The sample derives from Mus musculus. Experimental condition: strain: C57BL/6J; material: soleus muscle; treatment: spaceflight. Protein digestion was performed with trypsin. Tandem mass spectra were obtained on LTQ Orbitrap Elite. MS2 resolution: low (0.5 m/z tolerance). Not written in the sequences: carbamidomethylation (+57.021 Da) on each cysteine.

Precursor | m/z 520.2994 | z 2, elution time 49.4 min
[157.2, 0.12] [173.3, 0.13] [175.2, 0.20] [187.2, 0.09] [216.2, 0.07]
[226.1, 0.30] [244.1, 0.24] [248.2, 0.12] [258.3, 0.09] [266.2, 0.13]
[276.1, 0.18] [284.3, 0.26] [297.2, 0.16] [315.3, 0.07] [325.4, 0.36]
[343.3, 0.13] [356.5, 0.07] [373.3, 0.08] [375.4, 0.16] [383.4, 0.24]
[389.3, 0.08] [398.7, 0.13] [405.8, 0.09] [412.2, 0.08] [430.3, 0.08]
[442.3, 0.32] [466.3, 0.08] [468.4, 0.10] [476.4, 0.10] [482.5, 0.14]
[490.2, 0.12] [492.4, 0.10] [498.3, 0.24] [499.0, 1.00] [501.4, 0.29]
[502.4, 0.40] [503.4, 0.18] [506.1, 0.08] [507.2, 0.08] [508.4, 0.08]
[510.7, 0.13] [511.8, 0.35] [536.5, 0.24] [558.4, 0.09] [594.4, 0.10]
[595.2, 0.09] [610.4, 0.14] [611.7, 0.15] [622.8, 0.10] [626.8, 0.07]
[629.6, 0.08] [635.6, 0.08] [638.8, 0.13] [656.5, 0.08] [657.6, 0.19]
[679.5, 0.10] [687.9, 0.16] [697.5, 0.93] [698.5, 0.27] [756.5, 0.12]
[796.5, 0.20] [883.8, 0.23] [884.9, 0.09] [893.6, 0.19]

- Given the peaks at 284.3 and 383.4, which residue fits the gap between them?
  They sit 99.1 apart, and that matches valine (V) (residue mass 99.1).

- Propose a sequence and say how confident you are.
  (+43.01)-LSVSQVVHK (prob. 0.90)

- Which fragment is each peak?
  [(697.5, "y6"), (325.4, "b3-H2O"), (442.3, "y8 2+"), (698.5, "y6 M+1"), (284.3, "y2"), (244.1, "b2"), (383.4, "y3"), (883.8, "y8"), (796.5, "y7"), (893.6, "b8"), (657.6, "b6"), (482.5, "y4"), (610.4, "y5"), (343.3, "b3"), (266.2, "y2-H2O"), (756.5, "b7"), (157.2, "b1"), (884.9, "y8 M+1"), (558.4, "b5"), (430.3, "b4"), (629.6, "a6"), (412.2, "b4-H2O"), (315.3, "a3"), (216.2, "a2")]

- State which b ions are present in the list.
  b1, b2, b3, b4, b5, b6, b7 and b8.

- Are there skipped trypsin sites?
  Zero.

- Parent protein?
  Serine protease inhibitor A3K (Serpina3k, P07759), residues 352 to 360 (shared; other genes: 1).